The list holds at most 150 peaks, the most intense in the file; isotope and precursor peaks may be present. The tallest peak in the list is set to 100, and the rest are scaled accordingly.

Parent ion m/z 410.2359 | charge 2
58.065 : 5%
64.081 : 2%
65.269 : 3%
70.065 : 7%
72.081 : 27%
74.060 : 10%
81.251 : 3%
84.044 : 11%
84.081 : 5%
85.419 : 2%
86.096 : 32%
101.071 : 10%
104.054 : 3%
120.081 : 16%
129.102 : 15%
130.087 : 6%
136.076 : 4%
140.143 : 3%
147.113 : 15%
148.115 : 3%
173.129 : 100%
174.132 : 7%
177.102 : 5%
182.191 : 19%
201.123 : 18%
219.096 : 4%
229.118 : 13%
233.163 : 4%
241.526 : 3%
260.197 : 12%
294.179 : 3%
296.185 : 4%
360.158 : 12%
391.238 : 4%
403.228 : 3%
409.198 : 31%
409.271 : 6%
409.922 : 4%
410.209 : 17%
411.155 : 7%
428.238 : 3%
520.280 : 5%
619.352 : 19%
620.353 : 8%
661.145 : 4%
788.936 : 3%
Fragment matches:
147.11	y1 +K
260.20	y2 +L
391.24	y3 +M
520.28	y4 +E
619.35	y5 +V
201.12	b2 +TV
129.10	y1-H2O
130.09	y1-NH3
74.06	a1
173.13	a2
229.12	internal VE
360.16	internal VEM
72.08	Imm-V
84.04	Imm-E-H2O
84.08	Imm-K-NH3
86.10	Imm-L/I
104.05	Imm-M
148.12	y1 13C
174.13	a2 13C
620.35	y5 13C
Rank 1: TVVEMLK, probability 99%
Mods: none; Chemical formula: C36H66N8O11S; Error: +0.1 ppm; Share of listed intensity explained: 65%; Backbone bonds with an ion: 5 of 6; Measured neutral mass: 818.457 Da

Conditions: Apoplastic fluid or o-chlorophenol-extracted culture medium proteins (or gel pieces) reduced with TCEP, alkylated, Lys-C/trypsin digested, C18 desalted; flagellin digests extracted without trypsin. Nano-LC C18, Q Exactive DDA, HCD top10. Conditions of this sample: organism: Arabidopsis thaliana; strain: Columbia; material: native 2D gel piece of submerged culture medium; genotype: wild type; medium: B5 liquid medium with 1% sucrose; extract: in-gel Lys-C/trypsin digest; in-gel activity: highest active spot. Proteins were proteolysed with trypsin. MS instrument: Q Exactive | fragmentation: HCD.